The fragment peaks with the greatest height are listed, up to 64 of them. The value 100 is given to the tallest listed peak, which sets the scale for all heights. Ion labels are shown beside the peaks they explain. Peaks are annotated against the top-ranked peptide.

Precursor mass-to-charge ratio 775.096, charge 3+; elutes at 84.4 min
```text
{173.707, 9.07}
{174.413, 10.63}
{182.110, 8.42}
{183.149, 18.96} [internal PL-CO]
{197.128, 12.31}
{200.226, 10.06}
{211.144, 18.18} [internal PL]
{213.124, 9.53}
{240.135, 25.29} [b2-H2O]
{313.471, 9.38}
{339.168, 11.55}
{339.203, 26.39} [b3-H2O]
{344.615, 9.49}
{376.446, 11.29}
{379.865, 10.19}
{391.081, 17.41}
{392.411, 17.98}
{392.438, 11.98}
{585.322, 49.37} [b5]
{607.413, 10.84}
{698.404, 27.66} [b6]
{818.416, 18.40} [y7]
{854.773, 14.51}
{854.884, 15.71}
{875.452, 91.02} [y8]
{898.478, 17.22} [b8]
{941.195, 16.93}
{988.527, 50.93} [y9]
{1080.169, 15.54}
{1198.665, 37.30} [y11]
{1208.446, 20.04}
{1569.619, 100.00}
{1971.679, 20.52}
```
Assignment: [+57.0215]-LSVVELAELNPLLGSQEDVLK
Assignment confidence: 40%
Alternative assignments: something else (60%)
Precursor neutral mass: 2322.266 Da

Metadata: Material from Schistosoma mansoni was analysed. The sample: material: esophageal fragment; time: adult, 45 days after mouse infection. The peptides come from proteins digested with trypsin.